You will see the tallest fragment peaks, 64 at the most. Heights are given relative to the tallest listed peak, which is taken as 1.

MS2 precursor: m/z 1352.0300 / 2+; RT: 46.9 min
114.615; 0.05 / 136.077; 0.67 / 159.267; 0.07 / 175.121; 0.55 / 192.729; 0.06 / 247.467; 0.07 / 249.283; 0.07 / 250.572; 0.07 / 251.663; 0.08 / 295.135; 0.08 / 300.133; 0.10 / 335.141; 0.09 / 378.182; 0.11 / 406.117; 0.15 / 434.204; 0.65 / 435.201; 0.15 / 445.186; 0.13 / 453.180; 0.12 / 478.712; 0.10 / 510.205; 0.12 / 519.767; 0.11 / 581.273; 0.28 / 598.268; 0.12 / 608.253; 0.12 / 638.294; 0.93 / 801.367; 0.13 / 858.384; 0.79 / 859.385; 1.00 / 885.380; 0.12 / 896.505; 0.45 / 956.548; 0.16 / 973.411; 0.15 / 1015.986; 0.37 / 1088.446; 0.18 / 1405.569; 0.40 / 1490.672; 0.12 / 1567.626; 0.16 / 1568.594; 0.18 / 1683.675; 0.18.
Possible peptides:
#1 (+43.01)-GAYGGGYGGYDDYGGYNDGYGFGSDR, probability 90%
Molecular formula: C118H147N31O44
Calculated mass: 2702.0218 Da
Precursor mass error: +8.7 ppm
Explained intensity: 45%
Species: Homo sapiens
Fragment annotation: 136.077 (Imm-Y) | 175.121 (y1+) | 335.141 (b3+) | 434.204 (y4+) | 581.273 (y5+) | 638.294 (y6+) | 801.367 (y7+) | 858.384 (y8+) | 973.411 (y9+)

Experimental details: Biological source: Homo sapiens. Digest: trypsin. Fragmentation mode: HCD.